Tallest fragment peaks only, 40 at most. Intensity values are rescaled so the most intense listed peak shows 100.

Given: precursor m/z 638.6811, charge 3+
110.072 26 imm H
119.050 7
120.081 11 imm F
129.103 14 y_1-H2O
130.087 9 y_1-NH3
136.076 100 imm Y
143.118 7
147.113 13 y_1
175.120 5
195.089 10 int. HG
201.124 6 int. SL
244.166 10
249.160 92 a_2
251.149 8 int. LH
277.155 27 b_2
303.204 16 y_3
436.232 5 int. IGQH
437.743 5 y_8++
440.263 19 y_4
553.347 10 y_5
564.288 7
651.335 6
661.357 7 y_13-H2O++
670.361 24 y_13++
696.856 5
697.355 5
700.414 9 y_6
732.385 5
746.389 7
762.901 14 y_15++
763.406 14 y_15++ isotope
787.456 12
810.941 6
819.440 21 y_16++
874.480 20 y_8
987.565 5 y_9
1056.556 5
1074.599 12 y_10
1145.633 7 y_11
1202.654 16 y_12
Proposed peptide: YLIGQHGASLSSFLHGVK, probability 99%
Mods: none; Formula: C88H136N24O24; Theoretical neutral mass: 1913.0159 Da; Source protein: Alsin (ALS2, Q96Q42); Position in protein: 747-764; Residues the ladder does not order: Y1-L2, G4-Q5, G16-V17

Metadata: The sample was obtained from Homo sapiens. The technique used to fragment the peptides was HCD.